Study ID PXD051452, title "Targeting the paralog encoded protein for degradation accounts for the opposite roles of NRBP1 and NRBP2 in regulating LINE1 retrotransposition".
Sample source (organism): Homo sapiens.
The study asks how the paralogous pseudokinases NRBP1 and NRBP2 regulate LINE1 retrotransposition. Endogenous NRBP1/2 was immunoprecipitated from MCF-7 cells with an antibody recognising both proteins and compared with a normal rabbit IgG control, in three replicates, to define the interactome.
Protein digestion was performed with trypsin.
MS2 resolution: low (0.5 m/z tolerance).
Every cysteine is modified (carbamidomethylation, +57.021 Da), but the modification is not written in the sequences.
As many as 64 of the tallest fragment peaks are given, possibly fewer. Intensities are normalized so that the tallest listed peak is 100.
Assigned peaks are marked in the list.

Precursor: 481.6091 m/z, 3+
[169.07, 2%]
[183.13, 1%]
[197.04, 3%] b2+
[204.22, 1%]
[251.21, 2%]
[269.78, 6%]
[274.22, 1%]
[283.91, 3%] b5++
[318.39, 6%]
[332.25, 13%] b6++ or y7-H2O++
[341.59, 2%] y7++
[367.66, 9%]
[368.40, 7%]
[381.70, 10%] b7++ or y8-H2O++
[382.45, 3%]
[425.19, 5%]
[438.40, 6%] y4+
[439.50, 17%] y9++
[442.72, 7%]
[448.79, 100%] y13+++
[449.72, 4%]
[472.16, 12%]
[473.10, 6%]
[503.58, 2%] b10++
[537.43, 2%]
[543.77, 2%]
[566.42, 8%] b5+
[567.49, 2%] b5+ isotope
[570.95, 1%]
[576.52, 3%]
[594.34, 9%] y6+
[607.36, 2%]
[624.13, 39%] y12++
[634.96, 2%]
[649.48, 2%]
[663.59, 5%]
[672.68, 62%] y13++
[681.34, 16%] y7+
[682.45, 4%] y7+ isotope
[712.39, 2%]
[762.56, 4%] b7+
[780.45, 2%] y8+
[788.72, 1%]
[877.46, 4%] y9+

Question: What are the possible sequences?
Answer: VPNRVPVSGVYAGK (99%)

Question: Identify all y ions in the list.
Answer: y4, y6, y7, y8, y9, y12 and y13.

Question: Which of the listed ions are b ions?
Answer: b2, b5, b7 and b10.